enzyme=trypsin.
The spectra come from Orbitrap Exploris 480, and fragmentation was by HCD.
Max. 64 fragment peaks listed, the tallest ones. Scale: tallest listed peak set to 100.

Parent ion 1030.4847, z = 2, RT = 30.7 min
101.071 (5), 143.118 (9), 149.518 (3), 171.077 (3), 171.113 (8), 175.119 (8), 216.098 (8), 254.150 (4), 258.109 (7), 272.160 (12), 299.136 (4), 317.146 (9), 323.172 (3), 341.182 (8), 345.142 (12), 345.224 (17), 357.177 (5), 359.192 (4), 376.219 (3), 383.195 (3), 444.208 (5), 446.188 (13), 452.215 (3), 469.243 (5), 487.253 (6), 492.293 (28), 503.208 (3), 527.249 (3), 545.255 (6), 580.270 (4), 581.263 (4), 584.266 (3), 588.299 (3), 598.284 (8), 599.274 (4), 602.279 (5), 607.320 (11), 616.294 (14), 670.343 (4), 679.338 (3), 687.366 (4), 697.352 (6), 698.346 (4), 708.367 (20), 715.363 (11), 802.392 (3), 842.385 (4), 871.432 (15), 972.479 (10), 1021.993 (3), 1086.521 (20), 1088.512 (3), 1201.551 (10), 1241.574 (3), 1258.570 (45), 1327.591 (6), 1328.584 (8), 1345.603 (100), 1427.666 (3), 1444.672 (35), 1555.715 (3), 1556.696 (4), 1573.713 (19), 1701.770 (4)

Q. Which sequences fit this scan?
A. GITSQEVSGDNTYTDFGIR (prob. 99%)

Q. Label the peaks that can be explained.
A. y1 = 175.119, y3 = 345.224, y4 = 492.293, y5 = 607.320, y6 = 708.367, y7 = 871.432, y8 = 972.479, y9 = 1086.521, y10 = 1201.551, y11 = 1258.570, y12 = 1345.603, y13 = 1444.672, y14 = 1573.713, y15 = 1701.770, b2 = 171.113, b3 = 272.160, b4 = 359.192, b5 = 487.253, b6 = 616.294, b7 = 715.363, b8 = 802.392, y12-H2O = 1327.591, y12-NH3 = 1328.584, y14-H2O = 1555.715, y14-NH3 = 1556.696, b3-H2O = 254.150, b4-H2O = 341.182, b5-H2O = 469.243, b6-H2O = 598.284, b7-H2O = 697.352, b9-NH3 = 842.385, a2 = 143.118, a6 = 588.299, a7 = 687.366, internal SQ = 216.098, internal QE = 258.109, internal TSQ-H2O = 299.136, internal TSQ = 317.146, internal SQE = 345.142, internal QEV = 357.177, internal SQEV = 444.208, internal TSQE = 446.188, immonium Q = 101.071